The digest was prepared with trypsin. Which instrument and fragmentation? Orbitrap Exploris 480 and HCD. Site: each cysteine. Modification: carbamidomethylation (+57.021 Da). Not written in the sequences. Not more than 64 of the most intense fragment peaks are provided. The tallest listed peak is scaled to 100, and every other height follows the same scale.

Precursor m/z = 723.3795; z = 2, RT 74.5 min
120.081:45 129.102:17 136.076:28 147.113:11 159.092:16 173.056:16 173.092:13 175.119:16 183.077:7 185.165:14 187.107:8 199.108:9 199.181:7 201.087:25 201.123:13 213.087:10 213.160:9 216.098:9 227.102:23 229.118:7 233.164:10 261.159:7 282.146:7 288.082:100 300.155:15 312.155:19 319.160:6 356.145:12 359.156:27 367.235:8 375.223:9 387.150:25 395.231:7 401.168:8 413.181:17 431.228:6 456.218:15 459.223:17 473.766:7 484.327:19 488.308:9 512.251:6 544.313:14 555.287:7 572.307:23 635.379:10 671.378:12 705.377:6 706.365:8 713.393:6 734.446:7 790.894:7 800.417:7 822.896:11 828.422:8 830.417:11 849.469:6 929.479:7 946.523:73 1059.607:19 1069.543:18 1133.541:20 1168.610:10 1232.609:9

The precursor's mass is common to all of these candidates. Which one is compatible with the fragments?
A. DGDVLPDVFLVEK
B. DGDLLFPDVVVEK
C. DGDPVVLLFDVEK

A, peptide DGDVLPDVFLVEK. Match counts for b and y ions: 12 for A, 5 for B and 4 for C.

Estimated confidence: 99%
Fragment matches:
147.113,y(1)
375.223,y(3)
488.308,y(4)
635.379,y(5)
734.446,y(6)
849.469,y(7)
946.523,y(8)
473.766,y(8)++
1059.607,y(9)
173.056,b(2)
288.082,b(3)
387.150,b(4)
129.102,y(1)-H2O
359.156,a(4)
312.155,internal PDV
459.223,internal PDVF
572.307,internal PDVFL
671.378,internal PDVFLV
120.081,imm. F